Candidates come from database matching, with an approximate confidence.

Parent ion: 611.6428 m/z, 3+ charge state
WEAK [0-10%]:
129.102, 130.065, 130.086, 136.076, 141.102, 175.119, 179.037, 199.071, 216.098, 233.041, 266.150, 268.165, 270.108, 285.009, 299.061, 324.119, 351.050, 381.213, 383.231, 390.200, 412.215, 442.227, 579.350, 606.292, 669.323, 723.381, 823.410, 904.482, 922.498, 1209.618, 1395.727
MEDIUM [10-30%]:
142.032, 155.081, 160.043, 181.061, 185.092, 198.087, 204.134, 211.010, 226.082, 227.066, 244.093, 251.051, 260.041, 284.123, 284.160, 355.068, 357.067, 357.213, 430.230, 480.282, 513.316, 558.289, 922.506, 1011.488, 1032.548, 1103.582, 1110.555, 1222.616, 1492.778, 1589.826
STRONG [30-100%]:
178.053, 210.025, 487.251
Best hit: QDPPSVVVTSHQAPGE(cam)K
Match probability: 50%
Close rivals: QDPPSVVVTSHQAPGEK(cam) (prob. 25%)
The doubt is over which residue is modified.
Identified fragments (top candidate): y3 (390.200); y4 (487.251); y5 (558.289); y7 (823.410); y9 (1011.488); y10 (1110.555); y11 (1209.618); y13 (1395.727); y14 (1492.778); y15 (1589.826); b2 (244.093); y1-H2O (129.102); y1-NH3 (130.086); y6-NH3 (669.323); b2-H2O (226.082); b2-NH3 (227.066); b3-NH3 (324.119); b6-H2O (606.292); a2 (216.098); int(PSV-H2O) (266.150); int(PSV) (284.160); int(PPSV) (381.213); int(PSVV) (383.231); int(PPSVV) (480.282); int(PPSVVV) (579.350)

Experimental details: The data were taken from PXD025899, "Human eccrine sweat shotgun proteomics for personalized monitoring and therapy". The sample is from Homo sapiens. The sample: material: eccrine sweat; clinical group: healthy. Proteins were subjected to digestion with trypsin. Instrument | Q Exactive Plus. Fragment m/z values are singly charged equivalents where a charge could be assigned, and as recorded otherwise.